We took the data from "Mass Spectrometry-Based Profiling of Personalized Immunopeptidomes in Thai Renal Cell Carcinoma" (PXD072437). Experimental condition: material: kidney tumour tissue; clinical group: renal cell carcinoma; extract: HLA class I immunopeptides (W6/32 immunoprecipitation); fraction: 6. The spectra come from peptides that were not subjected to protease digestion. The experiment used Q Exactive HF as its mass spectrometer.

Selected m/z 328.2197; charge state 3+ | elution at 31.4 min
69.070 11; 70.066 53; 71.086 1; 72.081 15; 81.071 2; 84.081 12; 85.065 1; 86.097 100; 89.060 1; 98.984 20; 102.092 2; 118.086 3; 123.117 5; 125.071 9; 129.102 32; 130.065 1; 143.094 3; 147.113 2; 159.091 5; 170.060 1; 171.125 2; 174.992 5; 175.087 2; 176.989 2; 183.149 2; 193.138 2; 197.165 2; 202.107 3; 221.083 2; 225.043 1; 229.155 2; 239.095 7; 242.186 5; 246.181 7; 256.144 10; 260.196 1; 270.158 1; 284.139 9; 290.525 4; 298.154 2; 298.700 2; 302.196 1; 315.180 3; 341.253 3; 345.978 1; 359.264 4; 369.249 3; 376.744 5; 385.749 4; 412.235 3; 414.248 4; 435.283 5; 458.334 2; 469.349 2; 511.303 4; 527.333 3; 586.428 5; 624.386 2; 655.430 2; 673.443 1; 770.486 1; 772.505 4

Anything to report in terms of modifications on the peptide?
The answer is no.

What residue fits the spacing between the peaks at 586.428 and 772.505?
The step is 186.077; tryptophan (W) has residue mass 186.079 and matches it.

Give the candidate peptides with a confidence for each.
  IPWKVLKV	0.99

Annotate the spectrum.
118.086: y1
246.181: y2
359.264: y3
458.334: y4
586.428: y5
772.505: y6
435.283: y7²⁺
290.525: y7³⁺
624.386: b5
229.155: y2-NH3
341.253: y3-H2O
183.149: a2
242.186: int(LK)
256.144: int(PW-CO)
284.139: int(PW)
315.180: int(WK)
412.235: int(PWK)
414.248: int(WKV)
469.349: int(KVLK)
511.303: int(PWKV)
527.333: int(WKVL)
70.066: imm(P)
72.081: imm(V)
84.081: imm(K-NH3)
86.097: imm(L/I)
159.091: imm(W)